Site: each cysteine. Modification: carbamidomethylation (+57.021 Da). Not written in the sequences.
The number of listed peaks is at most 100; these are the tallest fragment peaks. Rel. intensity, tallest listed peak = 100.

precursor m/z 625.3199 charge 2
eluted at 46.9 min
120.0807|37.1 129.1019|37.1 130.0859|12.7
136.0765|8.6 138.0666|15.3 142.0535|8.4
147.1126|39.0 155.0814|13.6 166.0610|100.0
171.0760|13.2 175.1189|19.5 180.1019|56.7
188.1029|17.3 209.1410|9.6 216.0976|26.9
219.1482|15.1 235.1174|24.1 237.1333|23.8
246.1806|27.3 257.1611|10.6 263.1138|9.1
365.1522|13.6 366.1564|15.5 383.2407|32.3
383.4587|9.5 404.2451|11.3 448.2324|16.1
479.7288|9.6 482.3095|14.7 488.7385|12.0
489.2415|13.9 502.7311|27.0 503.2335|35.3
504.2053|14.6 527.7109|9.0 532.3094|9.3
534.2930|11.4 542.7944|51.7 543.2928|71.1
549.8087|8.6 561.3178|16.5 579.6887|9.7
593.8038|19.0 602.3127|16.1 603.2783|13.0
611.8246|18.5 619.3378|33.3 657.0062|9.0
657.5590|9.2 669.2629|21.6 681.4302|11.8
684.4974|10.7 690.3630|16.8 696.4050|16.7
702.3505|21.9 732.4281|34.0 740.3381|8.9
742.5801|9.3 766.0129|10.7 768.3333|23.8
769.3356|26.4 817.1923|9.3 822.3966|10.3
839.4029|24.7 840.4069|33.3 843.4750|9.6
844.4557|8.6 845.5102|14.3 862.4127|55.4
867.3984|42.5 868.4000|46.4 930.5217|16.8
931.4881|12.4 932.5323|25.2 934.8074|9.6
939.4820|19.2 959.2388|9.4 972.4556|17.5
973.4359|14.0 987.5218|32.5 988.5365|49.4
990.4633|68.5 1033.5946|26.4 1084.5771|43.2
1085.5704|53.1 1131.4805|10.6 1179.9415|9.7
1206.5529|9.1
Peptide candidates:
#1 [Formyl]-HPGSFDVVHVK (confidence 85%)
#2 something unlisted (confidence 15%)
Formula: C57H84N16O16
Theoretical neutral mass: 1248.6251 Da
Precursor error: +0.1 ppm
Explained intensity: 37%
Cleavages seen: 9 of 10
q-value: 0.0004
Annotated peaks: b1+ = 166.0610; y10++ = 542.7944; b8+ isotope = 868.4000; y10+ = 1084.5771; b8+ = 867.3984; y1+ = 147.1126; y1-H2O+ = 129.1019; imm. F = 120.0807; y9+ = 987.5218; y3+ = 383.2407; y2+ = 246.1806; b9++ = 502.7311; a8+ = 839.4029; a2+ = 235.1174; b7+ = 768.3333; b6+ = 669.2629; y6+ = 696.4050; a1+ = 138.0666; y4+ = 482.3095; PGSFD internal = 504.2053; PGSFDV internal = 603.2783; y1-NH3+ = 130.0859; y7+ = 843.4750; b2+ = 263.1138; a7+ = 740.3381

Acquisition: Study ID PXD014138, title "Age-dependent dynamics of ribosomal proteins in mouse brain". Species of origin: Mus musculus. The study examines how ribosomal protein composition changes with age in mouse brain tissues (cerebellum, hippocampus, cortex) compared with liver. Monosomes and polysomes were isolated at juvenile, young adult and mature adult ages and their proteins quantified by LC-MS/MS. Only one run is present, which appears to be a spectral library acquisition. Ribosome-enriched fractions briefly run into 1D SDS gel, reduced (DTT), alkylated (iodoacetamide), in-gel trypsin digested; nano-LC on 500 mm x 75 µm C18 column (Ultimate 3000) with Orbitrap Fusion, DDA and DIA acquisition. Sample conditions: strain: CD-1 IGS. Protease used: trypsin. Acquisition instrument: Orbitrap Fusion.